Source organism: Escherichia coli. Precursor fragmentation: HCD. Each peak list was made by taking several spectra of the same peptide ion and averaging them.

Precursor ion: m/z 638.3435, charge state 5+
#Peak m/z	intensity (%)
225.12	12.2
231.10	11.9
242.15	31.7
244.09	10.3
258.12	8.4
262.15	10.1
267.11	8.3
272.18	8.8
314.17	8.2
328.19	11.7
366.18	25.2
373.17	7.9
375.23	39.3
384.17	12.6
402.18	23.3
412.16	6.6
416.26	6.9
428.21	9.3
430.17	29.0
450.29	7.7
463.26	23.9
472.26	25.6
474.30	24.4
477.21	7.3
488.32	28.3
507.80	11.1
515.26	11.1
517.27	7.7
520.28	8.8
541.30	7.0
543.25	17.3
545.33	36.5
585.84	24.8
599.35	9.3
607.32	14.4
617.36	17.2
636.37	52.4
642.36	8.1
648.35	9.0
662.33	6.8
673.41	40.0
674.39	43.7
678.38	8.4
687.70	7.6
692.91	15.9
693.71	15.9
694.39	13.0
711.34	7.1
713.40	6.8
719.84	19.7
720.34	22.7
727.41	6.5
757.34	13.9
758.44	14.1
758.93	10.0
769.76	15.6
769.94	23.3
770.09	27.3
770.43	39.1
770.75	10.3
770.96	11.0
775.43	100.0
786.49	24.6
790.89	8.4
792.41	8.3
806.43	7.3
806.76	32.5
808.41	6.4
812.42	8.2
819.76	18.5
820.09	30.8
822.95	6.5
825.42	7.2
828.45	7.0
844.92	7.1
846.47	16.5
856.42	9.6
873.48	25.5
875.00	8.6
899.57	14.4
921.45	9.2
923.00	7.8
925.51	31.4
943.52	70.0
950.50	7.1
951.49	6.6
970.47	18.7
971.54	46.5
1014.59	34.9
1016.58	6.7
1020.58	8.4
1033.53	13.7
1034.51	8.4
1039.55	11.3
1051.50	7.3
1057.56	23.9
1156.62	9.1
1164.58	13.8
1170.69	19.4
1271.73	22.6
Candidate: Q[-17.0265]PEVKEEKPEFDPILLRPVDDLELTVR, probable
PTMs: cyclisation to pyroglutamate on Q1; Matched intensity: 16%; Bonds covered: 9 of 26; Protein match: DNA-directed RNA polymerase subunit alpha (rpoA, P0A7Z4); Location: 239-265; Taxon: Escherichia coli; Order taken from the database: Q1-K8, P9-D12, P13-I14, L16-R17, P18-D21, T25-R27
Identified fragments:
375.23,y3
488.32,y4
599.35,y5-H2O
617.36,y5
648.35,y11-NH3^2
711.34,b12-H2O^2
713.40,y12^2
720.34,b12^2
769.94,y13^2
770.43,y13^2 M+1
820.09,b21^3
825.42,b14^2
828.45,y7-NH3
875.00,y15^2
951.49,b8
1016.58,b17^2
1156.62,y10